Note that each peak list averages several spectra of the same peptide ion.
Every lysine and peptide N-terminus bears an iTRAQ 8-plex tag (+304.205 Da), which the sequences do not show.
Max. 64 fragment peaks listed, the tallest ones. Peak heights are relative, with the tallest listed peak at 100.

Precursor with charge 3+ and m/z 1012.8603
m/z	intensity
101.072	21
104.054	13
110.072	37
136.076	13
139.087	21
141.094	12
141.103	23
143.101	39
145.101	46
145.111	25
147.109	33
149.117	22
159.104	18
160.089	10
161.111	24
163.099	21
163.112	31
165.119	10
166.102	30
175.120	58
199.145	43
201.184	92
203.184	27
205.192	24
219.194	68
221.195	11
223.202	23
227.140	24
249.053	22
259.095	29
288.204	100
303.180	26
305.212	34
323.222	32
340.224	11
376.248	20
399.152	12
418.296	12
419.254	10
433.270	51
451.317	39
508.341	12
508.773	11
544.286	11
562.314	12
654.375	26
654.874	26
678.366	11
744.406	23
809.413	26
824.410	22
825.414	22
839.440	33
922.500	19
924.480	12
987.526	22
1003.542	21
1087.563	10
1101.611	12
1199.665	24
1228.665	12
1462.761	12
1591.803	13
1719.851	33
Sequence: NSTAMLTTFN[Deamidated]EVN[Deamidated]MKPIMDLR (high)
Taxon: Escherichia coli
Residues the ladder does not order: S2-A4, T7-N13, M14-K15, P16-D19
Labelled peaks: 104.054 = immonium M, 175.120 = y1, 288.204 = y2, 305.212 = tag ion, 419.254 = b1, 654.375 = y8²⁺, 654.874 = y8²⁺ iso1, 678.366 = b4, 744.406 = y6, 809.413 = b5, 922.500 = b6

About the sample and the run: Sample from Escherichia coli. The fragments were produced by HCD.